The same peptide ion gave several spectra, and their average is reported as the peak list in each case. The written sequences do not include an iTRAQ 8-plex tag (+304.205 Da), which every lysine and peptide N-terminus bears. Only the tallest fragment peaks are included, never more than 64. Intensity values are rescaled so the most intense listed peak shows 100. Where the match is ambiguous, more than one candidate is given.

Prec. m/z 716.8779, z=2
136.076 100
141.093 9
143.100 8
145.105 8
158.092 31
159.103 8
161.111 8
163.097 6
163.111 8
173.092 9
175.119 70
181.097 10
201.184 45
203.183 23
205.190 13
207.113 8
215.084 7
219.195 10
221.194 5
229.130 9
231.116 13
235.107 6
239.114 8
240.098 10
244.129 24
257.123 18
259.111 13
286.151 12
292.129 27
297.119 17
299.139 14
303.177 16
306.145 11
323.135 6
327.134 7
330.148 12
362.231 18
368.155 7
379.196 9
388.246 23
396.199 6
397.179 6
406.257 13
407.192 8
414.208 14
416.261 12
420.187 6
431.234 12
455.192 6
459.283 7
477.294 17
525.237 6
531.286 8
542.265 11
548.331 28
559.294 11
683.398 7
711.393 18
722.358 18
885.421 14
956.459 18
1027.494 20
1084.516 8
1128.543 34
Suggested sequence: TAAYYQQGAR (prob. 99%)
Molecular formula: C56[13C]7H97N18[15N]O19
Share of listed intensity explained: 56%
Order not fixed by the main ion series: G8-A9
Assigned peaks:
136.076 100 imm Y
141.093 9 none
143.100 8 none
145.105 8 none
158.092 31 y1-NH3
159.103 8 none
161.111 8 none
163.097 6 none
163.111 8 none
173.092 9 none
175.119 70 y1
181.097 10 none
201.184 45 none
203.183 23 none
205.190 13 none
207.113 8 int AY-CO
215.084 7 none
219.195 10 none
221.194 5 none
229.130 9 y2-NH3
231.116 13 none
235.107 6 int AY
239.114 8 none
240.098 10 none
244.129 24 none
257.123 18 int QQ
259.111 13 none
286.151 12 y3-NH3
292.129 27 int YQ
297.119 17 none
299.139 14 int YY-CO
303.177 16 y3
306.145 11 int AAY
323.135 6 none
327.134 7 int YY
330.148 12 none
362.231 18 none
368.155 7 none
379.196 9 none
388.246 23 none
396.199 6 none
397.179 6 none
406.257 13 b1
407.192 8 none
414.208 14 y4-NH3
416.261 12 none
420.187 6 int YQQ
431.234 12 y4
455.192 6 int YYQ
459.283 7 b2-H2O
477.294 17 b2
525.237 6 none
531.286 8 none
542.265 11 y5-NH3
548.331 28 b3
559.294 11 y5
683.398 7 a4
711.393 18 b4
722.358 18 y6
885.421 14 y7
956.459 18 y8
1027.494 20 y9
1084.516 8 none
1128.543 34 none

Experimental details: The sample under study is from Arabidopsis thaliana. Fragmentation was done with HCD.